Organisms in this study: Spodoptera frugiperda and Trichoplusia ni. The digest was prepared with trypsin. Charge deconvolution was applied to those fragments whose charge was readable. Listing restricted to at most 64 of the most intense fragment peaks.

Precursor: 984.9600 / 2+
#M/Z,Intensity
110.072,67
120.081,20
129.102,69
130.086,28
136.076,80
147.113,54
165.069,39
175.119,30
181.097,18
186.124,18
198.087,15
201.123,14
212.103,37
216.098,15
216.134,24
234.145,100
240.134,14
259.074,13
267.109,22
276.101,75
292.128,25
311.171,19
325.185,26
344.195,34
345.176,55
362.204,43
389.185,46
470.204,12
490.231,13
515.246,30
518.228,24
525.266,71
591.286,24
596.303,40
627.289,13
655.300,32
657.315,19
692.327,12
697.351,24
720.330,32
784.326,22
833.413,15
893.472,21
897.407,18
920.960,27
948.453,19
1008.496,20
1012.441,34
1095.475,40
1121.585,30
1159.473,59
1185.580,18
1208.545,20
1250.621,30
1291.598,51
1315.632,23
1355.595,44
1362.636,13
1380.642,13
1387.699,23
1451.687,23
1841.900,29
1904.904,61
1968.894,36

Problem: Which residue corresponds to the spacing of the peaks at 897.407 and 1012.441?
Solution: The gap comes to 115.034. The residue that fits is aspartate (D), residue mass 115.027.

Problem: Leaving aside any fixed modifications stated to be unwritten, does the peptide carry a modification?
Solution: Yes, this peptide has oxidation on M1 and oxidation on M9.

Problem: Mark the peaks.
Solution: 147.113 [y1 +K], 234.145 [y2 +S], 362.204 [y3 +Q], 525.266 [y4 +Y], 596.303 [y5 +A], 697.351 [y6 +T], 1185.580 [y10], 1451.687 [y12 +HE], 276.101 [b2 +M[Oxidation]Q], 389.185 [b3 +L], 518.228 [b4 +E], 784.326 [b6 +HE], 897.407 [b7 +L], 1012.441 [b8 +D], 1159.473 [b9 +M[Oxidation]], 129.102 [y1-H2O], 130.086 [y1-NH3], 216.134 [y2-H2O], 344.195 [y3-H2O], 345.176 [y3-NH3], 893.472 [y8-CH4SO], 1008.496 [y9-CH4SO], 1121.585 [y10-CH4SO], 1250.621 [y11-CH4SO], 212.103 [b2-CH4SO], 259.074 [b2-NH3], 325.185 [b3-CH4SO], 591.286 [b5-CH4SO], 720.330 [b6-CH4SO], 833.413 [b7-CH4SO], 1095.475 [b9-CH4SO], 1355.595 [b11-H2O], 1380.642 [b12-CH4SO], 490.231 [a4], 1968.894 [p], 198.087 [int. QS-H2O], 216.098 [int. QS], 267.109 [int. EH], 292.128 [int. YQ], 110.072 [imm(H)], 136.076 [imm(Y)]

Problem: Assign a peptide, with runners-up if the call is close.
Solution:
* M[Oxidation]QLEHELDM[Oxidation]LTAYQSK (99%)

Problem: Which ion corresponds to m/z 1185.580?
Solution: m/z 1185.580 is identified as y10, representing the last 10 residues (LDMLTAYQSK), charge 1+.